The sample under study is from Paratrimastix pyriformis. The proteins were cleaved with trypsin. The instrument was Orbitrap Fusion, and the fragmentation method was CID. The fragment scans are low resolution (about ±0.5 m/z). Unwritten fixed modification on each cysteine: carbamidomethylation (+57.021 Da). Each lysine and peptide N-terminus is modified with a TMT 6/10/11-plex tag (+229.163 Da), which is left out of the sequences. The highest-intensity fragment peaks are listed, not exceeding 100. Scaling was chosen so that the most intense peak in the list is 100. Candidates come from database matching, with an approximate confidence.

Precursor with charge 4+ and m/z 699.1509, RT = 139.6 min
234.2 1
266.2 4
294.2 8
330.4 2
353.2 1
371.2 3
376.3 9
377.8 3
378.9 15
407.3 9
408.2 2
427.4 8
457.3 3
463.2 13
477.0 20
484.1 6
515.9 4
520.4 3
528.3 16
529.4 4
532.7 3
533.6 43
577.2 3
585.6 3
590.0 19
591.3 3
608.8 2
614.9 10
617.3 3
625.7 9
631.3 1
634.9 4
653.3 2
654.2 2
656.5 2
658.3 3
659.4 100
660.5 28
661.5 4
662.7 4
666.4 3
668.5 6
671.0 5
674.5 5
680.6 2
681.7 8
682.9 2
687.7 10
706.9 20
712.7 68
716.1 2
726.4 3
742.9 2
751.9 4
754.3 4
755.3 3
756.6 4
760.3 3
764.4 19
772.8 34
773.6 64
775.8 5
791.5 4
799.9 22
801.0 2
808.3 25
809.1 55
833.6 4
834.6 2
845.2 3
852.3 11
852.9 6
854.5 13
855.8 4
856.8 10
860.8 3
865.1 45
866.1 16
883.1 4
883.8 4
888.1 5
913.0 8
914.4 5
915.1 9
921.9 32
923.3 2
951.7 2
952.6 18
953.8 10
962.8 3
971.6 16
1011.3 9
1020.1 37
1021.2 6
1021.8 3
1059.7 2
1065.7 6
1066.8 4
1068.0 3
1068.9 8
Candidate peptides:
#1 QVAMPPVLLAPIRPDIVHFVHTN, 99%
Modified residues: only the fixed ones
Monoisotopic mass: 2792.5727 Da
Precursor error: +0.7 ppm
Share of listed intensity explained: 48%
Backbone bonds with an ion: 11 of 22
Organism: Paratrimastix pyriformis
Ions assigned:
b4: 659.4
y19^3+: 712.7
y15^2+: 865.1
b8^2+ or y14-H2O^3+: 533.6
y13^2+: 772.8
y16^2+: 921.9
b4 iso1: 660.5
y14^2+ or b13^2+: 808.3
b7^2+: 477.0
y10^2+ or b9^2+: 590.0
b7: 952.6
b3: 528.3
b5^2+: 378.9
b21^3+: 854.5
y16^3+: 614.9
y7^2+ or b6^2+: 427.4
b8: 1065.7
b8 iso1: 1066.8
y6: 754.3
b3 iso1: 529.4
y5: 617.3
b2: 457.3
y3: 371.2